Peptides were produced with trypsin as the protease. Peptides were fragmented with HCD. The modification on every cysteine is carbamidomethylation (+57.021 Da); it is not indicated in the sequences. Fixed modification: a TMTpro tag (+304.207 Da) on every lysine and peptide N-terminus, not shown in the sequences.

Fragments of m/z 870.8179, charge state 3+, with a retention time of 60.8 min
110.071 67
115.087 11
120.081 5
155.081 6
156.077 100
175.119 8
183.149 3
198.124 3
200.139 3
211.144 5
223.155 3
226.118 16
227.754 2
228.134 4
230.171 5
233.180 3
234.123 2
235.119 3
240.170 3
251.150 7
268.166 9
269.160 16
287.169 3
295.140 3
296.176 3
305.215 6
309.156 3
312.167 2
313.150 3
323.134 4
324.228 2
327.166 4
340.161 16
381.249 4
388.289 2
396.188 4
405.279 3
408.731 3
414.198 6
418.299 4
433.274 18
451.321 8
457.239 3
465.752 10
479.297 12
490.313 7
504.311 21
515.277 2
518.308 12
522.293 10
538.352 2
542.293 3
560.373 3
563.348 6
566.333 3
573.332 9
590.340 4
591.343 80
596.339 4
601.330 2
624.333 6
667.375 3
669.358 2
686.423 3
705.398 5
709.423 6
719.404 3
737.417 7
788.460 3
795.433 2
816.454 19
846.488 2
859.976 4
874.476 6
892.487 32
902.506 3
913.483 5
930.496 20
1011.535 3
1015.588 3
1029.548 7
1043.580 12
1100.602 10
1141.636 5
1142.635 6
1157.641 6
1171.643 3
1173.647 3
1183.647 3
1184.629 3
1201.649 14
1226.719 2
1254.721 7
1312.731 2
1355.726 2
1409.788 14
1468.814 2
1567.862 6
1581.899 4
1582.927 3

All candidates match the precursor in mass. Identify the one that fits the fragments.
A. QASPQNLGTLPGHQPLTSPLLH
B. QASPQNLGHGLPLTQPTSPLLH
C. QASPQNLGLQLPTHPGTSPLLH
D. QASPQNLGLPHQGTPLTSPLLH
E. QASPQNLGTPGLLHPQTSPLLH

E, which is QASPQNLGTPGLLHPQTSPLLH. Matched b and y ions per candidate: 19 for A, 16 for B, 14 for C, 14 for D and 27 for E.

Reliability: 0.99
Ion assignments: 156.077 (y1), 591.343 (b3), 110.071 (imm. H), 892.487 (y8), 504.311 (b2), 930.496 (b6), 816.454 (b5), 433.274 (b1), 226.118 (int PQ), 269.160 (y2), 340.161 (int PQN), 1201.649 (b9), 1409.788 (y13), 518.308 (int PGLLH), 479.297 (y4), 1043.580 (b7), 1100.602 (b8), 268.166 (int PGL), 573.332 (b3-H2O), 251.150 (y2-H2O), 1029.548 (y9), 624.333 (int PQTSPL), 874.476 (y8-H2O), 414.198 (int PQTS), 155.081 (int PG), 563.348 (a3), 1567.862 (y15), 305.215 (whole tag), 1142.635 (y10), 211.144 (int PL), 705.398 (y13 2+), 228.134 (int NL), 1581.899 (b13), 327.166 (int PQT), 859.976 (b14 2+), 381.249 (int PGLL), 788.460 (a5), 1171.643 (b20 2+), 1184.629 (b9-NH3), 405.279 (a1), 295.140 (int SPQ-H2O), 902.506 (a6), 1183.647 (b9-H2O), 1015.588 (a7), 200.139 (int NL-CO), 667.375 (y6), 1011.535 (y9-H2O), 309.156 (int PQT-H2O), 235.119 (int HP), 566.333 (y5), 1173.647 (a9), 183.149 (int PL-CO), 198.124 (int PQ-CO), 313.150 (int SPQ), 1468.814 (b12), 795.433 (y7), 1312.731 (y12), 515.277 (y9 2+), 324.228 (int PLL), 1355.726 (b11)